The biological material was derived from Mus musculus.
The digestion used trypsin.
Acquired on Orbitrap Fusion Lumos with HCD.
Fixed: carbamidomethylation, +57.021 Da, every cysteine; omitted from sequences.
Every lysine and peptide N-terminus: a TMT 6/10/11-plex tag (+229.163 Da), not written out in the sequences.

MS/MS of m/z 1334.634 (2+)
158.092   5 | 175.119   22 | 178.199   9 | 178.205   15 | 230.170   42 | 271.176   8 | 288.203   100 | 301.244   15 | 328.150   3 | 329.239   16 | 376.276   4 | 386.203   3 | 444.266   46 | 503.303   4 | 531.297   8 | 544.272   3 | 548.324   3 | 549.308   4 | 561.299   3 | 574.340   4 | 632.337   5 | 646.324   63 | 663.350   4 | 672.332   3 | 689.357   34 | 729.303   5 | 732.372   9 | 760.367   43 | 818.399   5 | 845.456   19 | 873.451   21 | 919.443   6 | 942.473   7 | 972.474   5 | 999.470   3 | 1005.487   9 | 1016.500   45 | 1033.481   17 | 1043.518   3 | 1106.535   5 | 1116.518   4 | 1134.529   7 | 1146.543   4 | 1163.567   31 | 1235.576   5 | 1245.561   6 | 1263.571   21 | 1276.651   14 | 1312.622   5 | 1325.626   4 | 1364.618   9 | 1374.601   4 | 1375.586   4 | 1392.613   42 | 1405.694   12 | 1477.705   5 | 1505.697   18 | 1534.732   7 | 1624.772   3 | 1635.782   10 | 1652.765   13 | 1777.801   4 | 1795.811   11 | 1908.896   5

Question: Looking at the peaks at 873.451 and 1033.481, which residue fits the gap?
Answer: The separation is 160.030, consistent with cysteine (C) with carbamidomethylation at residue mass 160.031.

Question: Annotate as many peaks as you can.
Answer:
158.092 y1-NH3
175.119 y1
230.170 cleaved tag
271.176 y2-NH3
288.203 y2
301.244 a1
328.150 PTE internal
329.239 b1
386.203 y3-NH3
444.266 b2
503.303 a3
531.297 b3
544.272 y5-NH3
561.299 y5
632.337 y6
646.324 b4
672.332 y7-NH3
689.357 y7
732.372 a5
760.367 b5
818.399 y8
845.456 a6
873.451 b6
919.443 y9
999.470 y10-NH3
1005.487 a7
1016.500 y10
1033.481 b7
1106.535 a8
1116.518 b8-H2O
1134.529 b8
1146.543 y11-NH3
1163.567 y11
1235.576 a9
1245.561 b9-H2O
1263.571 b9
1276.651 y12
1325.626 parent-H2O++
1364.618 a10
1374.601 b10-H2O
1375.586 b10-NH3
1392.613 b10
1405.694 y13
1477.705 a11
1505.697 b11
1534.732 y14
1624.772 a12
1635.782 y15
1652.765 b12
1777.801 y16-H2O
1795.811 y16
1908.896 y17

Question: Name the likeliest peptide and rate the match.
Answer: VDSDNLCTEEIFPTEGAGTDLR (0.99)

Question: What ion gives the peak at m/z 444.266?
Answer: You are looking at b2 at m/z 444.266, which corresponds to the first 2 residues (VD), charge 1+.

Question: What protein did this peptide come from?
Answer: NADH-ubiquinone oxidoreductase 75 kDa subunit, mitochondrial (Ndufs1, Q91VD9), residues 361 to 382.

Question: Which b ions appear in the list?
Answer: b1, b2, b3, b4, b5, b6, b7, b8, b9, b10, b11 and b12.

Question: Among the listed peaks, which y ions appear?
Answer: y1, y2, y5, y6, y7, y8, y9, y10, y11, y12, y13, y14, y15, y16 and y17.